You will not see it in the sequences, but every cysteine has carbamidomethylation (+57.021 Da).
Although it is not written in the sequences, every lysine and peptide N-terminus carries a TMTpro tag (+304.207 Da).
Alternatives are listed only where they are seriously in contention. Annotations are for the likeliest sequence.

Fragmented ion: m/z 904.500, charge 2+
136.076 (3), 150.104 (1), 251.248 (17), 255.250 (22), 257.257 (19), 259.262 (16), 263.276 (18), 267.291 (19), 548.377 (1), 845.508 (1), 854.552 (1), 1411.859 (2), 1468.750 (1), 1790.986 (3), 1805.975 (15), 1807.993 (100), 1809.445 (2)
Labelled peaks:
m/z 1807.993: parent+
m/z 136.076: imm(Y)
Peptide call: LGAGALNPGSYASLGR
ID confidence: 0.60
Next best: something unlisted, 0.40

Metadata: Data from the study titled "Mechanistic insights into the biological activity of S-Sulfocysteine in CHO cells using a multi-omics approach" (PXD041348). Sampled organism(s): Cricetulus griseus. Sample conditions: run type: fraction series; strain: CHO-K1 GS; material: cells; extract: tryptic peptides, high pH reversed-phase fraction; fraction: fraction 4. Digestion protease: trypsin. These spectra were measured on timsTOF Pro.